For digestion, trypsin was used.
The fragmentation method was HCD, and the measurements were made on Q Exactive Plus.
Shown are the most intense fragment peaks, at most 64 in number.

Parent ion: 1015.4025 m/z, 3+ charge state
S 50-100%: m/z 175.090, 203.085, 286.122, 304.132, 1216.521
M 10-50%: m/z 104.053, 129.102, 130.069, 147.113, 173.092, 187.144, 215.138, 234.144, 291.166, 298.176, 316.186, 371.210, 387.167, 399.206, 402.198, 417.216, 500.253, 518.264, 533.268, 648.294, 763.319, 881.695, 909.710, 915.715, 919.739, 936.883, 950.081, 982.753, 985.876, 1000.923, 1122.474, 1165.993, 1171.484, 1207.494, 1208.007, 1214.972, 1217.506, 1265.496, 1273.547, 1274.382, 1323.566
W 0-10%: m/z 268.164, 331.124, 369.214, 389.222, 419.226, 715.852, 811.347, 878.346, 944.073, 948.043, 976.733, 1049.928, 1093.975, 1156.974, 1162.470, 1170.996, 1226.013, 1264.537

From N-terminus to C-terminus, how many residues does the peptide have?
Length: 27 residues.

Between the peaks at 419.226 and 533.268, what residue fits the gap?
Observed 114.042, residue mass 114.043, matched to asparagine (N).

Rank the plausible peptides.
* MATLTSGGEKPNKDLES[Phospho]C[Carbamidomethyl]S[Phospho]DDDNQGSK, 0.99

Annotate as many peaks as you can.
Imm-M (104.05); y1-H2O (129.10); y1 (147.11); int(AT) (173.09); a2 (175.09); int(TL-CO) (187.14); b2 (203.09); int(TL) (215.14); y2 (234.14); b3-H2O (286.12); y3 (291.17); int(TLT-H2O) (298.18); b3 (304.13); int(TLT) (316.19); int(SGGE) (331.12); a4 (389.22); b4-H2O (399.21); y4-NH3 (402.20); b4 (417.22); y4 (419.23); b5-H2O (500.25); b5 (518.26); y5 (533.27); y6 (648.29); b14^2 (715.85); y7 (763.32); y8 (878.35); y25^3 (948.04); y17-H3PO4^2 (985.88); y18-H3PO4^2 (1049.93); y22-H3PO4^2 (1214.97); y23-H3PO4^2 (1265.50)